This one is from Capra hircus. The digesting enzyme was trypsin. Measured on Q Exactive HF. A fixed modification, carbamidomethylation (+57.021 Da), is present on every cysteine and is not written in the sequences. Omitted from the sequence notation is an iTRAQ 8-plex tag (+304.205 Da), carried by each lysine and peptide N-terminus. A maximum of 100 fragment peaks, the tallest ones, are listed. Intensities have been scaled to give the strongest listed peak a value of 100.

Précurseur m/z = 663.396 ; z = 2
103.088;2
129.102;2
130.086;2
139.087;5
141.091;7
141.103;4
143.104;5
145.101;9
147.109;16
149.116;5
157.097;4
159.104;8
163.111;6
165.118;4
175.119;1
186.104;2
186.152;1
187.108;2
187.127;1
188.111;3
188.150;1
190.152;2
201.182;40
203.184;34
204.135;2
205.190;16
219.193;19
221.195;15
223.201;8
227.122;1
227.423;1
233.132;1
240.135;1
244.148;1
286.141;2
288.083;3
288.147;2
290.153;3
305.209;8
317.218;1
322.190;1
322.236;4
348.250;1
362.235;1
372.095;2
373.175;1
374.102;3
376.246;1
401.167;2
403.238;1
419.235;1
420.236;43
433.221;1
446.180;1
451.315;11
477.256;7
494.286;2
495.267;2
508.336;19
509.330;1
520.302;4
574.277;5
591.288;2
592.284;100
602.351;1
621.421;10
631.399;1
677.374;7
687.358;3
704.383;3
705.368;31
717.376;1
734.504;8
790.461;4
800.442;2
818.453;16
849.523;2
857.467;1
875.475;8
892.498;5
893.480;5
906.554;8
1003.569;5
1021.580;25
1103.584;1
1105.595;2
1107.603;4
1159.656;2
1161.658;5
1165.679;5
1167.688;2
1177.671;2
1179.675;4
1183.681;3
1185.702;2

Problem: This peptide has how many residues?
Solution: A total of 7 residues.

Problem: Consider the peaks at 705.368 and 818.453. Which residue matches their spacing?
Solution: It works out to 113.085, which fits leucine or isoleucine (L/I) (residue mass 113.084).

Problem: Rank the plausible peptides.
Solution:
1. DGDILGK (firm)

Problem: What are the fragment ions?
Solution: 451.315 [y1] | 508.336 [y2] | 621.421 [y3] | 734.504 [y4] | 849.523 [y5] | 906.554 [y6] | 420.236 [b1] | 477.256 [b2] | 592.284 [b3] | 705.368 [b4] | 818.453 [b5] | 875.475 [b6] | 574.277 [b3-H2O] | 687.358 [b4-H2O] | 800.442 [b5-H2O] | 857.467 [b6-H2O] | 677.374 [a4] | 790.461 [a5] | 305.209 [cleaved tag]

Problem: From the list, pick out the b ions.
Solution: b1, b2, b3, b4, b5 and b6.

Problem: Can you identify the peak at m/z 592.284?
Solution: m/z 592.284 is b3: the first 3 residues (DGD), charge 1+.

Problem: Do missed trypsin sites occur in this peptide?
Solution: None present.